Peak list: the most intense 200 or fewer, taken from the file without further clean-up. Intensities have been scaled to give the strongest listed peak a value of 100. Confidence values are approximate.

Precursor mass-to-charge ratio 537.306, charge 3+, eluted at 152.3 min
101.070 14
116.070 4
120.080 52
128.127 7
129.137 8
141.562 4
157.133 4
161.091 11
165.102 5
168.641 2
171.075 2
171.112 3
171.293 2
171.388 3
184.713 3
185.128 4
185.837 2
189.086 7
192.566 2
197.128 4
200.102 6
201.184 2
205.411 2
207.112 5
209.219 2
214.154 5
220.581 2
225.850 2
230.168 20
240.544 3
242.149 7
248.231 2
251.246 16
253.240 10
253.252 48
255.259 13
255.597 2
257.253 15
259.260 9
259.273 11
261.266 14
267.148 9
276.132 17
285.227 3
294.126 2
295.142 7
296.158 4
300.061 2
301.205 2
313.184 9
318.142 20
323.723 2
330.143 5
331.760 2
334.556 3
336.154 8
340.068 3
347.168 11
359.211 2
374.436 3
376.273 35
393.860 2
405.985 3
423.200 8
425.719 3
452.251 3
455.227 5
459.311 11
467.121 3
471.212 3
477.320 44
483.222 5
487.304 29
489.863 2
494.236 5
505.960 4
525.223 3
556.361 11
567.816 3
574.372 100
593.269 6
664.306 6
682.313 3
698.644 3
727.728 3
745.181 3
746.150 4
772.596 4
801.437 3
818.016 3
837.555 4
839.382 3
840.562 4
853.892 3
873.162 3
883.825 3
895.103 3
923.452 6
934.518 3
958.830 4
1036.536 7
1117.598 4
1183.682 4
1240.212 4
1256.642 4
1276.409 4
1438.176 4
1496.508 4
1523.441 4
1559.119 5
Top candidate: TSFFQALQIPTK(tmt) (99%)
Modifications: a TMT 6/10/11-plex tag on K12
Molecular formula: C73[13C]4H121N16[15N]O20
Share of listed intensity explained: 56%
Bond coverage: 8 of 11
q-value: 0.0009
Measured neutral mass: 1608.896 Da
Peak annotations: 101.070 imm(Q), 120.080 imm(F), 128.127 tag reporter, 129.137 tag reporter, 157.133 int(AL-CO), 161.091 a2, 171.075 b2-H2O, 185.128 int(AL), 189.086 b2, 200.102 int(QA), 214.154 int(LQ-CO), 230.168 intact tag, 242.149 int(LQ), 267.148 int(FF-CO), 276.132 int(FQ), 295.142 int(FF), 313.184 int(QAL), 318.142 b3-H2O, 336.154 b3, 347.168 int(FQA), 376.273 y1, 423.200 int(FFQ), 455.227 a4, 459.311 y2-H2O, 477.320 y2, 483.222 b4, 494.236 int(FFQA), 556.361 y3-H2O, 574.372 y3, 593.269 b5-H2O, 664.306 b6-H2O, 682.313 b6, 923.452 b8, 1036.536 b9

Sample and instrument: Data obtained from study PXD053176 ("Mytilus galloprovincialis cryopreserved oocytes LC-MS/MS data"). Species of origin: Mytilus galloprovincialis. Sample details: material: oocytes; multiplexed conditions: seawater control, DMSO 1.5 M, ethylene glycol 1.5 M, each cryoprotectant with flash freezing or monitored slow freezing; fraction: 7. The digestion used trypsin. Spectrometer: LTQ Orbitrap Elite.